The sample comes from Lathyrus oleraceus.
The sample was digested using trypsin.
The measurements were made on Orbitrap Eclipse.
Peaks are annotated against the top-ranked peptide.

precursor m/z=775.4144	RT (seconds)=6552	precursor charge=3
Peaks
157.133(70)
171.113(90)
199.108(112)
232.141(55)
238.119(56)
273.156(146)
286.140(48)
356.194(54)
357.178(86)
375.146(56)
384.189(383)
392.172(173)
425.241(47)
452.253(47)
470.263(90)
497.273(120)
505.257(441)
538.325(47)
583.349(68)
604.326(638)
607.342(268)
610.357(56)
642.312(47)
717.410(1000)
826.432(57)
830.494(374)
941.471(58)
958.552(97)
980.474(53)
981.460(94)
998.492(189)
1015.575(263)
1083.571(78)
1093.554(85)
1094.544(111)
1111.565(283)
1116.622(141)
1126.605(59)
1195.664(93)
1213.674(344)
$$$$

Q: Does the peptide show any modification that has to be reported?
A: Yes. To be listed: carbamidomethylation on C20.

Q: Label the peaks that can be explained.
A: 717.410 = y6, 604.326 = y5, 505.257 = y4, 384.189 = internal PTGQ, 830.494 = y7, 1213.674 = y11, 1111.565 = b11, 607.342 = y11^2+, 1015.575 = y9, 392.172 = y3, 1116.622 = y10, 497.273 = internal PTGQI, 199.108 = internal PT, 1094.544 = b11-NH3, 958.552 = y8, 981.460 = b10-NH3, 1195.664 = y11-H2O, 171.113 = internal LG, 470.263 = b5, 357.178 = b4, 1093.554 = b11-H2O, 1083.571 = a11, 157.133 = a2, 583.349 = b6, 826.432 = b8, 375.146 = y3-NH3, 610.357 = internal PTGQIL, 232.141 = y2, 980.474 = b10-H2O, 286.140 = internal LGD, 452.253 = b5-H2O

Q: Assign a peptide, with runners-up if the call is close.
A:
  ALGDLLNEDGIPTGQILVIC(+57.02)GR (very high, 99%)